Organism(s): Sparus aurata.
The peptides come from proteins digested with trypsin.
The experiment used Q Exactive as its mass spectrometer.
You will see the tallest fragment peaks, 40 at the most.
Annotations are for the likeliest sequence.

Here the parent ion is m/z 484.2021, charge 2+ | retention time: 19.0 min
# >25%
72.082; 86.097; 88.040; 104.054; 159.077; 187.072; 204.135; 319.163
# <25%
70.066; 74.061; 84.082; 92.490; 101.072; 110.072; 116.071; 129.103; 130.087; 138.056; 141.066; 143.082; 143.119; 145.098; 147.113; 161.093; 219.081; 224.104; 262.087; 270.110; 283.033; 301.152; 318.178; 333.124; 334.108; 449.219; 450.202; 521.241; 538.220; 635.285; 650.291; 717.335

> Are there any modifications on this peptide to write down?
Yes, the peptide bears oxidation on M3.

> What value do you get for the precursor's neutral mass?
966.390 Da [(m/z − 1.00728) × 2].

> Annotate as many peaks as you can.
147.113	y1 +K
204.135	y2 +G
318.178	y3 +N
449.219	y4 +M
187.072	b2 +DA
334.108	b3 +M(+15.99)
129.103	y1-H2O
130.087	y1-NH3
301.152	y3-NH3
717.335	y7-CH4SO
270.110	b3-CH4SO
88.040	a1
159.077	a2
219.081	internal AM(+15.99)
262.087	internal M(+15.99)N
333.124	internal AM(+15.99)N
84.082	immonium K-NH3
104.054	immonium M

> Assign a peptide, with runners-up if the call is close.
DAM(+15.99)NAMNGK, probability 90% / DAMNAM(+15.99)NGK, probability 5%
The fragments leave the site open.

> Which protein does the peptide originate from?
Cold inducible RNA binding protein a (cirbpa, A0A671WTP3), residues 61 to 69.

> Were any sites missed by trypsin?
Missed sites: 0.

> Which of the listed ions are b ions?
b2 and b3.